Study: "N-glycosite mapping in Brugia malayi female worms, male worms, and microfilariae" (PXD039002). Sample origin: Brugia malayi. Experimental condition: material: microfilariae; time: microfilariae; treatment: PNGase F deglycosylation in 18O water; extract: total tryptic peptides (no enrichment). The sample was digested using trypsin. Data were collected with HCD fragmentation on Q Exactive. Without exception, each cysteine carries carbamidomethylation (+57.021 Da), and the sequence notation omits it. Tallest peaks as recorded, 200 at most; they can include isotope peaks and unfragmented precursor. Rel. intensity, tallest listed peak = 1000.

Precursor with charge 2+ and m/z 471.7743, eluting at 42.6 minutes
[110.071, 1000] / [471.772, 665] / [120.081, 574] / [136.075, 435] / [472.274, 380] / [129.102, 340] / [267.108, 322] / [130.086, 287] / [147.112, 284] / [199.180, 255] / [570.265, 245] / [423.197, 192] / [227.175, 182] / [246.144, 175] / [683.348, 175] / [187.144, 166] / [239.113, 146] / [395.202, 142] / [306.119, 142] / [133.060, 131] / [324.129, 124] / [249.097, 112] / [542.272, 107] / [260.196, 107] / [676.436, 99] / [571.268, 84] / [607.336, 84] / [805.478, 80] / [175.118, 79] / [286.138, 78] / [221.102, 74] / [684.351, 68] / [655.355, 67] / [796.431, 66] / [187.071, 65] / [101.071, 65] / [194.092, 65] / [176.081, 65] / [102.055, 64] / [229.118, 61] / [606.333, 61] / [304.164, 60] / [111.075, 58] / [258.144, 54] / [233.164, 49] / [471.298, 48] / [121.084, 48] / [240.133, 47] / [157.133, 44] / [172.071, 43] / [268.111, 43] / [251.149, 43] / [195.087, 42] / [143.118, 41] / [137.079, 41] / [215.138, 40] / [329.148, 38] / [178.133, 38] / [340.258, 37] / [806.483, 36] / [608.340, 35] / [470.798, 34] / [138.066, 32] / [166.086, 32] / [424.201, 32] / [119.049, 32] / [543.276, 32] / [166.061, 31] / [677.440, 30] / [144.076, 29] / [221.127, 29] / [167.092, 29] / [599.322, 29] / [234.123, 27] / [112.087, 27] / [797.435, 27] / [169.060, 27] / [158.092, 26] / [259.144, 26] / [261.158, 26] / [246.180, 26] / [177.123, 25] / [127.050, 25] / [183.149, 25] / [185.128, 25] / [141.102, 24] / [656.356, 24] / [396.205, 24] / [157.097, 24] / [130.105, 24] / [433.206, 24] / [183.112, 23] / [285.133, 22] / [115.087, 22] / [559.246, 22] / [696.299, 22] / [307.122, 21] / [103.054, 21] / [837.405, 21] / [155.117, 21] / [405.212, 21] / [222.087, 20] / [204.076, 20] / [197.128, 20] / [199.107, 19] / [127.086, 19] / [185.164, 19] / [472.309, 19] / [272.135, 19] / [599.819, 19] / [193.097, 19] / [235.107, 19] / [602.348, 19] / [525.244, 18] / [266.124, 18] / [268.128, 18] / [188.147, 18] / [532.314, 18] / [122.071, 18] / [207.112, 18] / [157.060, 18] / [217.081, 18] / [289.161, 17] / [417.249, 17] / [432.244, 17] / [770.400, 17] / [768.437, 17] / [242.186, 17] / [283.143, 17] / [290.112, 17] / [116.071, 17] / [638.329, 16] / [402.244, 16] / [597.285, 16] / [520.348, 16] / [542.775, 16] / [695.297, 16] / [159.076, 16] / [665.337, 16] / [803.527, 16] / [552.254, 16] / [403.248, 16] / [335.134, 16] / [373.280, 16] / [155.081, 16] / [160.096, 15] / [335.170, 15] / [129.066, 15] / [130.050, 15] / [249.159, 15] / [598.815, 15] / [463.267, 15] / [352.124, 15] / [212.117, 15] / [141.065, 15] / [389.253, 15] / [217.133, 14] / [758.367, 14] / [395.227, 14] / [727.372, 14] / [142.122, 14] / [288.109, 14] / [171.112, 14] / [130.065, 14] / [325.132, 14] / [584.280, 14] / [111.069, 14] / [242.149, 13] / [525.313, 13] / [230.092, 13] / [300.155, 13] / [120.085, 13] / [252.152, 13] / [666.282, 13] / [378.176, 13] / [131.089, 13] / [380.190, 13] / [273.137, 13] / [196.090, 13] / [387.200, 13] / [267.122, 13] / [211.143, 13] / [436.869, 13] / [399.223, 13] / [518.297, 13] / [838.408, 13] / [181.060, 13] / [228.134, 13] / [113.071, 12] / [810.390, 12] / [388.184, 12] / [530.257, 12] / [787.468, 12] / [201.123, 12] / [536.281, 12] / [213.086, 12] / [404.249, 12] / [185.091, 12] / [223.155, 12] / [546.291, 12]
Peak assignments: y1 +K at 147.112, y2 +I at 260.196, y3 +I at 373.280, y4 +F at 520.348, y6 +GV at 676.436, y7 +E at 805.478, b2 +HE at 267.108, b3 +G at 324.129, b4 +V at 423.197, b5 +F at 570.265, b6 +I at 683.348, b7 +I at 796.431, y1-H2O at 129.102, y1-NH3 at 130.086, y2-H2O at 242.186, y7-H2O at 787.468, b2-H2O at 249.097, b3-H2O at 306.119, b5-H2O at 552.254, b6-H2O at 665.337, a2 at 239.113, a4 at 395.202, a5 at 542.272, a6 at 655.355, a7 at 768.437, precursor²⁺ at 471.772, GV internal at 157.097, EG-CO internal at 159.076, EG-H2O internal at 169.060, EG internal at 187.071, II-CO internal at 199.180, II internal at 227.175, FI-CO internal at 233.164, FI internal at 261.158, EGV-H2O internal at 268.128, EGV internal at 286.138, GVF internal at 304.164, GVFI internal at 417.249, EGVF internal at 433.206, imm(E) at 102.055, imm(H) at 110.071, imm(F) at 120.081, imm(H)+i at 111.075, imm(F)+i at 121.084, y1-NH3+i at 131.089, b2+i at 268.111, b3-H2O+i at 307.122, b3+i at 325.132, a4+i at 396.205, b4+i at 424.201, precursor²⁺+i at 472.274, a5+i at 543.276, b5+i at 571.268, a6+i at 656.356, y6+i at 677.440, b6+i at 684.351, b7+i at 797.435, y7+i at 806.483
Possible identities:
* HEGVFIIK (confidence 0.99)
Chemical formula: C45H71N11O11; Theoretical neutral mass: 941.5335 Da; Error: +0.6 ppm; Share of listed intensity explained: 64%; Backbone bonds with an ion: 7 of 7; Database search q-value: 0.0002; Source protein: rRNA 2'-O-methyltransferase fibrillarin (bma-fib-1, A0A0K0IZC8); Position in protein: 120-127; Organism: Brugia malayi; Precursor neutral mass: 941.534 Da
Probably co-isolated: LHEGEELAVGEVK, charge 3, m/z 470.58; its peaks: y2 at 246.180, b2 at 251.149, b3 at 380.190, y4 at 432.244, y6 at 602.348, b6 at 695.297